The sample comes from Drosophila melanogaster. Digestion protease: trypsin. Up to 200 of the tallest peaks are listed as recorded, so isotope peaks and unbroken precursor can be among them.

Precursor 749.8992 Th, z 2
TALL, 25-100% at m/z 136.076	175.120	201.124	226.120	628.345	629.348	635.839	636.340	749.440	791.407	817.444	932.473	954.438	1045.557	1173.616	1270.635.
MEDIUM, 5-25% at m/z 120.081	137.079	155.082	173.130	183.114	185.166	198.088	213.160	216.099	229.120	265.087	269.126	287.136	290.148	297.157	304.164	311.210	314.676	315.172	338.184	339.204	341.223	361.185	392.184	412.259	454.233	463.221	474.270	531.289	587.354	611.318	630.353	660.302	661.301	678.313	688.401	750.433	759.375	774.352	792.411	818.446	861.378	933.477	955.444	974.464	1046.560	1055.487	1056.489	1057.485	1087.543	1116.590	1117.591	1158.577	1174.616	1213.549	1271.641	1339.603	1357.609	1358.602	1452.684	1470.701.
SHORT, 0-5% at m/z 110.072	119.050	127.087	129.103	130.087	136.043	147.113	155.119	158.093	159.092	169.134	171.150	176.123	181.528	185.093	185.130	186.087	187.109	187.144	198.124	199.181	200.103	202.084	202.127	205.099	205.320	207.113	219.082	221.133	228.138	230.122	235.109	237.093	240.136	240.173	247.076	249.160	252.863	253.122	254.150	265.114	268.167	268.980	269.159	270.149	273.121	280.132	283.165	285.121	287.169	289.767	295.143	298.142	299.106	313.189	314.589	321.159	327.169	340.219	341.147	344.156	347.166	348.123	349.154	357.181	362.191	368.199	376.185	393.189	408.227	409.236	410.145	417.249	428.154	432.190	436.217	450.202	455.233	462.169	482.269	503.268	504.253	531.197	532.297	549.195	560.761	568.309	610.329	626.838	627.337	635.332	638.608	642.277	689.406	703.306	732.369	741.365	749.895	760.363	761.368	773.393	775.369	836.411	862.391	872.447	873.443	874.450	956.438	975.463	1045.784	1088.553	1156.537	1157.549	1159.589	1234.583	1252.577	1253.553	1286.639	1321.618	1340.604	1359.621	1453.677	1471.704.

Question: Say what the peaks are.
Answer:
136.076,imm Y
175.120,y1
338.184,y2
861.378,y7
974.464,y8
1087.543,y9
341.223,b3
1158.577,y10
185.166,a2
774.352,y6
412.259,b4
137.079,imm Y isotope
213.160,b2
1286.639,y11
975.463,y8 isotope
1088.553,y9 isotope
1159.589,y10 isotope
158.093,y1-NH3
703.306,y5
321.159,y2-NH3
176.123,y1 isotope

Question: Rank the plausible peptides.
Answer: IVQALLSAYSDYR [almost certain]

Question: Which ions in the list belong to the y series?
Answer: y1, y2, y5, y6, y7, y8, y9, y10 and y11.